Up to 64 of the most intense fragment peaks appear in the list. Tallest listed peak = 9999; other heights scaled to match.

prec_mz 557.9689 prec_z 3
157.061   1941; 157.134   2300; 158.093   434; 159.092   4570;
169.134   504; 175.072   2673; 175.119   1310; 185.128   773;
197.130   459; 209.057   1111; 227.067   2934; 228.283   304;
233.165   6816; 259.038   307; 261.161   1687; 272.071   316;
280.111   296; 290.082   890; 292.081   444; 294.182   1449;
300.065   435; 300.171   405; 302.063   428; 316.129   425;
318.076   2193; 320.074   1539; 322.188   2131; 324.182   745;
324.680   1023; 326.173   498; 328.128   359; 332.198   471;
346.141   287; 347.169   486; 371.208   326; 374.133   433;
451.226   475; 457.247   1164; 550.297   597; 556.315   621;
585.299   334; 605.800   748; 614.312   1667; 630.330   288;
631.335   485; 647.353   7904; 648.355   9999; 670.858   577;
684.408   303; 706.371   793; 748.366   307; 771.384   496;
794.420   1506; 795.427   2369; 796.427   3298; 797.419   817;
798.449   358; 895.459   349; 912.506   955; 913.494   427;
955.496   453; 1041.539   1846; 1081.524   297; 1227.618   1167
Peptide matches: {"FIALWENNKVYFK": "99%"}
Theoretical neutral mass: 1670.8821 Da | Mass error: +1.7 ppm | Intensity explained: 31% | Bonds covered: 10 of 12
Ion assignments:
y2 +FK	294.182
y3 +Y	457.247
y4 +V	556.315
y5 +K	684.408
y6 +N	798.449
y7 +N	912.506
y8 +E	1041.539
y9 +W	1227.618
y9 2+	614.312
y10 2+ +L	670.858
y11 2+ +A	706.371
b2 +FI	261.161
b3 +A	332.198
y7-NH3	895.459
y9-NH3 2+	605.800
a2	233.165
int ALW	371.208
Imm-W	159.092

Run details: Species: Bombyx mori. Sample details: material: whole animal; time: pupa, day 3 post-pupation; stage: pupa. The proteins had been digested by trypsin. Peptides were fragmented with HCD and the spectra were recorded on Orbitrap Exploris 480.